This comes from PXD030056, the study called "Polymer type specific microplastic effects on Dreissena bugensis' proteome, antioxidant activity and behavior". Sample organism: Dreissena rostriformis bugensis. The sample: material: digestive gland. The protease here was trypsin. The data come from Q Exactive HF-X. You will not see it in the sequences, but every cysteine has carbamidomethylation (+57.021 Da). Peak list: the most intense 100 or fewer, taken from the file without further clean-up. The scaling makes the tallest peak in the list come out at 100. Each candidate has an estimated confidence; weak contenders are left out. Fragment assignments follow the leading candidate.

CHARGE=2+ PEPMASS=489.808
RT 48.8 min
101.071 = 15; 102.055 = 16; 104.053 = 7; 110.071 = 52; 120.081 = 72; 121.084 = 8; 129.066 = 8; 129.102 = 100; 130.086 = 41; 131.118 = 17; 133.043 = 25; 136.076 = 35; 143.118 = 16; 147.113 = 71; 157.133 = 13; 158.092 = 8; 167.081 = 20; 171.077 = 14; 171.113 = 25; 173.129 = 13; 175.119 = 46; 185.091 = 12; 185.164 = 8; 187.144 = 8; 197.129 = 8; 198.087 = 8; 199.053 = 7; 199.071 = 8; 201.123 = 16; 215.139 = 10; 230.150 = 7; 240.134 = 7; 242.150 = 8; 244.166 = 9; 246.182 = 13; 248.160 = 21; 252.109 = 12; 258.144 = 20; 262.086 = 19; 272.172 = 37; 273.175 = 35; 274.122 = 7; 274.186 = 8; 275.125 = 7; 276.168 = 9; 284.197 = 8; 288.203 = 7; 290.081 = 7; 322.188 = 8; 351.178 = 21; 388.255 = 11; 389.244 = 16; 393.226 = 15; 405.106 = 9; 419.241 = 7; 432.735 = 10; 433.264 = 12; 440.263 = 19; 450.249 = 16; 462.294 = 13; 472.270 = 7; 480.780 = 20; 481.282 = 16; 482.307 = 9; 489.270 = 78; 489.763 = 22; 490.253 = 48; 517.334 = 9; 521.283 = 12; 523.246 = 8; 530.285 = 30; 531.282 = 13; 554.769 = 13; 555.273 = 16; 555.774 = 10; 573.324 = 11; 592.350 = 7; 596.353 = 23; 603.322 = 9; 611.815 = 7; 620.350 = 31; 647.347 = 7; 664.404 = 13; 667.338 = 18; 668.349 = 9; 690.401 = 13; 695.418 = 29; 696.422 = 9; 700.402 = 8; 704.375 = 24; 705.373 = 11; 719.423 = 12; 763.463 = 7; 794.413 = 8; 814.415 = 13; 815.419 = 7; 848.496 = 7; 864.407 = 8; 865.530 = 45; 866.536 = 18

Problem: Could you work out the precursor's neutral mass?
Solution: 977.601 Da. Working: subtract the proton mass 1.00728 from the m/z, then multiply by 2.

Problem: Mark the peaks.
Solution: 147.113 y(1) | 246.182 y(2) | 482.307 y(4) | 596.353 y(5) | 695.418 y(6) | 865.530 y(8) | 433.264 y(8)(2+) | 171.113 b(2) | 284.197 b(3) | 129.102 y(1)-H2O | 130.086 y(1)-NH3 | 848.496 y(8)-NH3 | 143.118 a(2) | 351.178 int VNH | 450.249 int VNHV | 110.071 imm(H) | 696.422 y(6) isotope | 866.536 y(8) isotope

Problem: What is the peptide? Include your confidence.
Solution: IGLVNHVVK
How sure: 99%
Competing matches: none

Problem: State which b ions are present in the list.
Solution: b2 and b3.